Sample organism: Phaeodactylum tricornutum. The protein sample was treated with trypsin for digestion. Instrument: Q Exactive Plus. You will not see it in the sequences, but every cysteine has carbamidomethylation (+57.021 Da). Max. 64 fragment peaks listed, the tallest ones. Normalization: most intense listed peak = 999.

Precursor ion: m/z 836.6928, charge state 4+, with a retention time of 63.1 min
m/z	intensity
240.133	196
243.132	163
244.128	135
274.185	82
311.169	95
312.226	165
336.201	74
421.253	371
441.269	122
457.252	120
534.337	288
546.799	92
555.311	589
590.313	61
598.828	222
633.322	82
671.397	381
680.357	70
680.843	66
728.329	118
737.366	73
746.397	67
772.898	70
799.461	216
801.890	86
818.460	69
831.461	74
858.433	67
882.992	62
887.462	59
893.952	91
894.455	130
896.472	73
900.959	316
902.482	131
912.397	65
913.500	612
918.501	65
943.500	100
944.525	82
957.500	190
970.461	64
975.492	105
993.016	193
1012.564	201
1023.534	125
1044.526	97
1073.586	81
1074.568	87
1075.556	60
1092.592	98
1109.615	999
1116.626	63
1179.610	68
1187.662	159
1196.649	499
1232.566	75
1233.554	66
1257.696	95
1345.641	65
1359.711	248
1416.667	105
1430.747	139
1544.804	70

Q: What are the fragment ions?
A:
y2 274.19
y3 421.25
y4 534.34
y5 671.40
y5^2 336.20
y6 799.46
y7 913.50
y7^2 457.25
y8 1012.56
y9 1109.62
y9^2 555.31
y10 1196.65
y10^2 598.83
y11 1359.71
y11^2 680.36
y12 1430.75
y17^2 975.49
b3 312.23
b4 441.27
b7 831.46
b9 1073.59
b11 1257.70
b16^2 900.96
b17^2 957.50
b18^2 993.02
y7-17 896.47
y9-17 1092.59
y9-17^2 546.80
y10-17^2 590.31
b14-17^2 746.40
internal LE 243.13
internal PVN 311.17

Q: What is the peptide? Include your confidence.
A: VVLEKFDIELAHGGYELAYSPVNQHIFVR - 99%